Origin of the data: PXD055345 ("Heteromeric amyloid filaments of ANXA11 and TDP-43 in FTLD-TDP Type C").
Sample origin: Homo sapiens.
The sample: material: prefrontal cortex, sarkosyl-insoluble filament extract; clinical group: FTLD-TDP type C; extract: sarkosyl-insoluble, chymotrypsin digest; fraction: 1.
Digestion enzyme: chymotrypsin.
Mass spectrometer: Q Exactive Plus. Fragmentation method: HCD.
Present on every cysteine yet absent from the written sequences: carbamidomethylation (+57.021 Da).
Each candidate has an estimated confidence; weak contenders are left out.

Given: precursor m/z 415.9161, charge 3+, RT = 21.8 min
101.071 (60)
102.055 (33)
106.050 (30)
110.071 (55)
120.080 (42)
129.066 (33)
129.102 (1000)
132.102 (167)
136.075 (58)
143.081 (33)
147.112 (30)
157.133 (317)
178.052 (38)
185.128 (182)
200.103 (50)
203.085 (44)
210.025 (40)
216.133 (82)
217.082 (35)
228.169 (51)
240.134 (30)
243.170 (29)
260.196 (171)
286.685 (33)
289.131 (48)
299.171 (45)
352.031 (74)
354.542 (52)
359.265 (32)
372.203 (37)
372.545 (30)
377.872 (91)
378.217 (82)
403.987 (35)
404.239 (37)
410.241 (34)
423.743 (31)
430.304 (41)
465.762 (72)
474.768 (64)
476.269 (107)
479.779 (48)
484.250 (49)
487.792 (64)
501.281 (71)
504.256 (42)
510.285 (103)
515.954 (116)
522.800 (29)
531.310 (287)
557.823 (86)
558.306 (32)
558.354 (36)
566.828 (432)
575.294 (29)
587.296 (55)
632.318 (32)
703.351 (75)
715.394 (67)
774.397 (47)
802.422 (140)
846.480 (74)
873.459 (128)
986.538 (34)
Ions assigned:
- y1, 132.102
- y2, 260.196
- y3, 359.265
- y4, 430.304
- y8, 846.480
- y8 2+, 423.743
- y9 2+, 487.792
- y10 2+, 531.310
- y10 3+, 354.542
- y11 2+, 566.828
- b2, 185.128
- b10, 986.538
- b11 2+, 557.823
- y2-NH3, 243.170
- y10-NH3 2+, 522.800
- a2, 157.133
- precursor-NH3 3+, 410.241
- internal-GAA, 200.103
- internal-GAAV, 299.171
- internal-SKCK, 504.256
Matches:
- LASKCKGAAVKL (confidence 99%)
Mods: only the fixed ones | Theoretical neutral mass: 1244.7275 Da | Explained intensity: 39% | Observed mass: 1244.726 Da | Stretches of unproven order: C5-A8